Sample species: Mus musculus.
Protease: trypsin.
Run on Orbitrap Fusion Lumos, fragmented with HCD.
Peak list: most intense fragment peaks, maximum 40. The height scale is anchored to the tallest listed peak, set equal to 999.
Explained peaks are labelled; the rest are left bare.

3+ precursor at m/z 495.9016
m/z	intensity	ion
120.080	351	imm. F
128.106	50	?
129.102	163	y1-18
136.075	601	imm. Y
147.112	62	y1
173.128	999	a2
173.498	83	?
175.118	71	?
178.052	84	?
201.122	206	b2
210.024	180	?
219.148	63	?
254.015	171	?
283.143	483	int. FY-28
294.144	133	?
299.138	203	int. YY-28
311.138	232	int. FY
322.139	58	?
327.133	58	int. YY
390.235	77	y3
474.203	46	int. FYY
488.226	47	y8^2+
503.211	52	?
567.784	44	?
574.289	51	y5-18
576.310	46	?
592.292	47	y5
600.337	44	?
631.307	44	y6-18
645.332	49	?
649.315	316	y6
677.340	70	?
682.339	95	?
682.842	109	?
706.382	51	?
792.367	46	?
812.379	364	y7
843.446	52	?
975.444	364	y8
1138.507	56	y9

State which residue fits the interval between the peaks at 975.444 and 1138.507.
Gap 163.063: tyrosine (Y), residue mass 163.063.

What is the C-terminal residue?
That is lysine (K).

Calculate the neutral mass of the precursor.
Using (m/z − 1.00728) × 3, the mass is 1484.683 Da.

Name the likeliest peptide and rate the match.
1. TVFYYYGSDKDK: 0.99

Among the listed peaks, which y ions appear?
y1, y3, y5, y6, y7, y8 and y9.

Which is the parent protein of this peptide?
Src kinase-associated phosphoprotein 2 (Skap2, Q3UND0), residues 147 to 158.